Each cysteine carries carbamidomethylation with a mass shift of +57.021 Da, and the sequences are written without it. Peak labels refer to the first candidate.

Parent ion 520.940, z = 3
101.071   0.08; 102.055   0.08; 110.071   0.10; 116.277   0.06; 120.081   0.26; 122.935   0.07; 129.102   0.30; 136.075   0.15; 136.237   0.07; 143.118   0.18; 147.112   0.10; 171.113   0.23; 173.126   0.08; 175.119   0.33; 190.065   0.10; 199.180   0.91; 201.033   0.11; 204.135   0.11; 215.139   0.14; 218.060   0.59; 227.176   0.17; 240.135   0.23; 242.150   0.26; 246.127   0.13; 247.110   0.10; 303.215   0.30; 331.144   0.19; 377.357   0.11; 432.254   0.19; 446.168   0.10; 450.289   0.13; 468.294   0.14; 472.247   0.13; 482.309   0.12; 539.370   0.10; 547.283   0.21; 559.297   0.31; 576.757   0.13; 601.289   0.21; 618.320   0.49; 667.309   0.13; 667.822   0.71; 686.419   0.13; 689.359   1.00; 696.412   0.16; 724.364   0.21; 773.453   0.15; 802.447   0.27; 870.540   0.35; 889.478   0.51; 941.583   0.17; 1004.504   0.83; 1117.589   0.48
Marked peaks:
mz,ion
175.119,y1
303.215,y2
432.254,y3
547.283,y4
618.320,y5
689.359,y6
802.447,y7
889.478,y8
1004.504,y9
1117.589,y10
559.297,y10^2+
667.822,y12^2+
724.364,y13^2+
227.176,b2
601.289,y5-17
199.180,a2
143.118,internal LG-28
171.113,internal LG
190.065,internal GC-28
218.060,internal GC
331.144,internal LGC
102.055,E immonium
Proposed peptides:
1. LLGCLDSLAADEKR: 99%
Molecular formula: C65H113N19O23S
Calculated mass: 1559.7977 Da
Share of listed intensity explained: 66%
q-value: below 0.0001
From protein: P-type Cu(+) transporter (PMCAA1, A0A125YSP6)
Location: 321-334
Protein's organism: Toxoplasma gondii

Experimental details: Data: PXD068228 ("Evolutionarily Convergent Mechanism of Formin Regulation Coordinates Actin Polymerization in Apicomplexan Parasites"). Sampled organism(s): Toxoplasma gondii ME49. Recorded for this sample: strain: ME49; extract: in-gel tryptic digest. Digestion: trypsin. Data acquired on Orbitrap Eclipse.